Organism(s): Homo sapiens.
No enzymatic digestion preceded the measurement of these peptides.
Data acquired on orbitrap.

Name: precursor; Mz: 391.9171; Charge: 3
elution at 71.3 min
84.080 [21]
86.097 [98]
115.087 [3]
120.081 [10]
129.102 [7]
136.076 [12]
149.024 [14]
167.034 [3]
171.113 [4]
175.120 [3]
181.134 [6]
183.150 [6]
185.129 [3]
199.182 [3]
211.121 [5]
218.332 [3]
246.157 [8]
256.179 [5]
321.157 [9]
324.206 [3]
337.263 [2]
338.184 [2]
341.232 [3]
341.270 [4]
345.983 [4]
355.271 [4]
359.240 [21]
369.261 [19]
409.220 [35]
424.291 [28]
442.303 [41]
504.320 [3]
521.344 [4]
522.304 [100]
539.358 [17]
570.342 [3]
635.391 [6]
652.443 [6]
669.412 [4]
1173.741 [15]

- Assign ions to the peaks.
  338.18: y2 +RY
409.22: y3 +A
522.30: y4 +L
635.39: y5 +I
355.27: b3 +KLL
442.30: b4 +S
539.36: b5 +P
652.44: b6 +I
321.16: y2-NH3
337.26: b3-H2O
424.29: b4-H2O
521.34: b5-H2O
1173.74: precursor
185.13: int. LA
341.23: int. LAR
86.10: immonium L/I
136.08: immonium Y

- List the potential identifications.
  KLLSPILARY
Assignment confidence: 99%

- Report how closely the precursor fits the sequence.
  A theoretical m/z of 391.9167 puts the error at +1.1 ppm.